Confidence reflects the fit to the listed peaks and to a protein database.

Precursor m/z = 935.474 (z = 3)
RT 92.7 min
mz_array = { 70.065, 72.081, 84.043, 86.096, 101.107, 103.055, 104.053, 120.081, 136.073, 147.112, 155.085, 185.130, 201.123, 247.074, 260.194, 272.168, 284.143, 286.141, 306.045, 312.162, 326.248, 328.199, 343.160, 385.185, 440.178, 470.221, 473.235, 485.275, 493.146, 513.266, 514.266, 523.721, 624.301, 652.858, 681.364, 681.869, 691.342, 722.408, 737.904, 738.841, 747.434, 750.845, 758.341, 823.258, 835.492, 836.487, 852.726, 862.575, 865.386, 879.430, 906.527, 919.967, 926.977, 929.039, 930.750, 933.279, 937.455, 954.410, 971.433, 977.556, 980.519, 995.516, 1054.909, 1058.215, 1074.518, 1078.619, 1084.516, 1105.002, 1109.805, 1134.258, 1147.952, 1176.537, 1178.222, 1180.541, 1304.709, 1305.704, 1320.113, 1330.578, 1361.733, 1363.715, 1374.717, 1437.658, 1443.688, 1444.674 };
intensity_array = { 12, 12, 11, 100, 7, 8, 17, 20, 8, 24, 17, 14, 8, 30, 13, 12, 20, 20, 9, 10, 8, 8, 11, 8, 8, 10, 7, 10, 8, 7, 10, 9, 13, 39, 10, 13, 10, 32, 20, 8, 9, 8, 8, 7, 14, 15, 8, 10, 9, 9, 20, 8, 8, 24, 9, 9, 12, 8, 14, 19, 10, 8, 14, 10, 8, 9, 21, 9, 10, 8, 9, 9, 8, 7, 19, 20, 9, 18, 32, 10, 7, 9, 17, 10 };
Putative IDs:
#1 VADVQDDDLIMDIGPETAALYADILK (confidence 0.90)
Molecular formula: C123H198N28O44S
Matched intensity: 55%
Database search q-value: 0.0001
Organism: Methylotuvimicrobium alcaliphilum
Measured neutral mass: 2803.400 Da
Residues the ladder does not order: V1-D3, V4-Q5, D6-L9, M11-D12, P15-E16, Y21-I24
Annotation:
imm(L/I)	86.096
y12²⁺	652.858
y13	1361.733
y6	722.408
int MD	247.074
y1	147.112
b10	1084.516
y8	906.527
b3	286.141
y12+i	1305.704
y14²⁺	737.904
y12	1304.709
y9	977.556
b12	1330.578
b13	1443.688
imm(M)	104.053
int AL	185.130
b9	971.433
y7	835.492
y2	260.194
y13²⁺+i	681.869
imm(V)	72.081
imm(P)	70.065
imm(E-H2O)	84.043
int DVQ	343.160
int PETAA	470.221
y13²⁺	681.364
a5	485.275
y10	1078.619
b9-NH3	954.410
imm(Y)	136.073
b5	513.266
imm(K)	101.107

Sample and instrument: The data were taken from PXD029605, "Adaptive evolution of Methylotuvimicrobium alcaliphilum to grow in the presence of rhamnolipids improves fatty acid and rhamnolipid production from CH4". Species of origin: Methylotuvimicrobium alcaliphilum 20Z. Recorded for this sample: material: cells; medium: Pi medium with methane. Peptides were generated by digestion with trypsin. Measurements were performed with 6550 iFunnel Q-TOF LC/MS as the instrument.